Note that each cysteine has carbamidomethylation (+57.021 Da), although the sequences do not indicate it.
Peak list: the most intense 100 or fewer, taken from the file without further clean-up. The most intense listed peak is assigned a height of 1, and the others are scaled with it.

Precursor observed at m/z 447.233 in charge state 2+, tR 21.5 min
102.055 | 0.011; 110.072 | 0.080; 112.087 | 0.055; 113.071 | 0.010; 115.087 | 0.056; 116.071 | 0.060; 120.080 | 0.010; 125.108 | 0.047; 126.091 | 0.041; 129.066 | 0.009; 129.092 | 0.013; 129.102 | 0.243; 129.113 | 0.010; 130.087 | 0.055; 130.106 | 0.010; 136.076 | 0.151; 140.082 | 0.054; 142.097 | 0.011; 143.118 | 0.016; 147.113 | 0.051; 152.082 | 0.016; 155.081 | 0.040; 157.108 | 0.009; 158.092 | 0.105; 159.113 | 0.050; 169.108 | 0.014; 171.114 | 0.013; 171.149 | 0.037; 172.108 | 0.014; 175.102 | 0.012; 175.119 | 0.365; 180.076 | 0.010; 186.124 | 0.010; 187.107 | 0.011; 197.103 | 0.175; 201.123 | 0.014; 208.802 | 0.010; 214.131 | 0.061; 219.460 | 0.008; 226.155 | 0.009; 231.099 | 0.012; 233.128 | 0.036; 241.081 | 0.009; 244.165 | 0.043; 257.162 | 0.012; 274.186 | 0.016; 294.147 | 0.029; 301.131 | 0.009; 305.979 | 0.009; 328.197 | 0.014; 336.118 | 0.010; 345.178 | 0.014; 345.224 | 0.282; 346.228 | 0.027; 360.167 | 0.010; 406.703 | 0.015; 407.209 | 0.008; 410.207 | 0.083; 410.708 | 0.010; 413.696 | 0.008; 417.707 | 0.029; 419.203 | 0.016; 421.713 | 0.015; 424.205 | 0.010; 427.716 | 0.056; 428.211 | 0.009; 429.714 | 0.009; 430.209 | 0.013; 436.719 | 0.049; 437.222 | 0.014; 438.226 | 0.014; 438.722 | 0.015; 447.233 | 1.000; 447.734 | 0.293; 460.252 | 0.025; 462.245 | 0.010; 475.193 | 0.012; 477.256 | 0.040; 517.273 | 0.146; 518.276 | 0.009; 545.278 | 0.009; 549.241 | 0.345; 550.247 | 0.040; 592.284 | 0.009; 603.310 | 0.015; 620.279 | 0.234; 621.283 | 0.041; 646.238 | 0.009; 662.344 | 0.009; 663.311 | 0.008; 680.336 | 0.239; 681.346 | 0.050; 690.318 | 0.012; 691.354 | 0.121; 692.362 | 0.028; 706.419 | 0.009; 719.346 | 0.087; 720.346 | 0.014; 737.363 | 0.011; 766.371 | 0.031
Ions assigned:
y1 +R 175.12
y2 +V 274.19
y3 +A 345.22
y4 +D 460.25
y5 +G 517.27
y6 +Y 680.34
b2 +GR 214.13
b5 +YGD 549.24
b6 +A 620.28
b7 +V 719.35
y1-H2O 157.11
y1-NH3 158.09
y2-NH3 257.16
y3-NH3 328.20
y6-NH3 663.31
y7-NH3^2 410.21
b2-NH3 197.10
b3-NH3 360.17
a6 592.28
a7 691.35
precursor-NH3^2 438.72
precursor^2 447.23
AV-CO internal 143.12
AV internal 171.11
YGD internal 336.12
immonium R-NH3 112.09
immonium R 129.11
immonium Y 136.08
y3 M+1 346.23
y7-NH3^2 M+1 410.71
precursor^2 M+1 447.73
y5 M+1 518.28
b5 M+1 550.25
b6 M+1 621.28
a7 M+1 692.36
b7 M+1 720.35
Peptide: GRYGDAVR
Estimated confidence: near certain
Competing matches: nothing close
Molecular formula: C37H60N14O12
Theoretical neutral mass: 892.4515 Da
Share of listed intensity explained: 71%
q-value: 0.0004
Taxon: Homo sapiens
Precursor neutral mass: 892.451 Da
Order taken from the database: G1-R2

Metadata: This one is from Homo sapiens. Sample details: run type: fraction series; material: kidney cortex biopsy, pooled; fraction: gel slice 16. enzyme=trypsin. Measurements were performed with Q Exactive HF as the instrument.